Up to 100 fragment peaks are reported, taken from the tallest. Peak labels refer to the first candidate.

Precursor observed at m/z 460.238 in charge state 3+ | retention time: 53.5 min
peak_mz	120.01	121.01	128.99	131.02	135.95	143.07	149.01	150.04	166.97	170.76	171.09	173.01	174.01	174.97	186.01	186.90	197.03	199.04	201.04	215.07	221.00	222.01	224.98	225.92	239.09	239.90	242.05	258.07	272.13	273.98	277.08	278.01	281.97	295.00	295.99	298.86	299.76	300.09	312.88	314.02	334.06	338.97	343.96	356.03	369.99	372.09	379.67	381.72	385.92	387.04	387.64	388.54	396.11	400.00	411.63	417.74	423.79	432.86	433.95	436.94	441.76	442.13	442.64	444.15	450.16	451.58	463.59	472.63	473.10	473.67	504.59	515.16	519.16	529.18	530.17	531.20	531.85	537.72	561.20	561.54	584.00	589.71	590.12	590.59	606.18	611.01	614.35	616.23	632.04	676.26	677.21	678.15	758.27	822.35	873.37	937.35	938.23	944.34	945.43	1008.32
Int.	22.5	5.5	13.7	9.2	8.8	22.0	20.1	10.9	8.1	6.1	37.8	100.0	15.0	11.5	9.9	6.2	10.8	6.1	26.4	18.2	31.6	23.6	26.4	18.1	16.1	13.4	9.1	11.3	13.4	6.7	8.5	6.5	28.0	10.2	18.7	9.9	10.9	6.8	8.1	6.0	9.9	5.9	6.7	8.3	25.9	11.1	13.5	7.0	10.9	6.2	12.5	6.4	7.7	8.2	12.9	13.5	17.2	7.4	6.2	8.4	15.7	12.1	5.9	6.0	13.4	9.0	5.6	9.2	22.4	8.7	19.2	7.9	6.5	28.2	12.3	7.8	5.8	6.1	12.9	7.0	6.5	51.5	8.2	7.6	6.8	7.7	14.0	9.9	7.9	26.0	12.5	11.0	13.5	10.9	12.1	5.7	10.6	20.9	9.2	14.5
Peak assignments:
- y3 +KM[+15.9949]R, 450.16
- y7, 822.35
- y7++, 411.63
- y8 +D, 937.35
- y10++ +IA, 561.54
- y11++ +G, 589.71
- b2 +SL, 201.04
- b3 +G, 258.07
- b5 +IA, 442.13
- b7 +DG, 614.35
- a2, 173.01
Proposed peptide: SLGIADGSVEKM[+15.9949]R 99%
Mods: oxidation on M12
Elemental formula: C56H99N17O21S
Explained intensity: 20%
Bond coverage: 6 of 12
Source protein: Trigger factor (tig, Q0KBK5)
Organism: Cupriavidus necator

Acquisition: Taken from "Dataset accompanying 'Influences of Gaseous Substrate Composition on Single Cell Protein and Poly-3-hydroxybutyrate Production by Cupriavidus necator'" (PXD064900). The sample material stems from Cupriavidus necator H16. The sample: strain: H16 (ATCC 17699); material: cell pellet; medium: defined minimal medium DSM 55 modified. Proteolysis: trypsin. Data were collected on Orbitrap Fusion Lumos. Fragment m/z values are accurate only to about 0.5.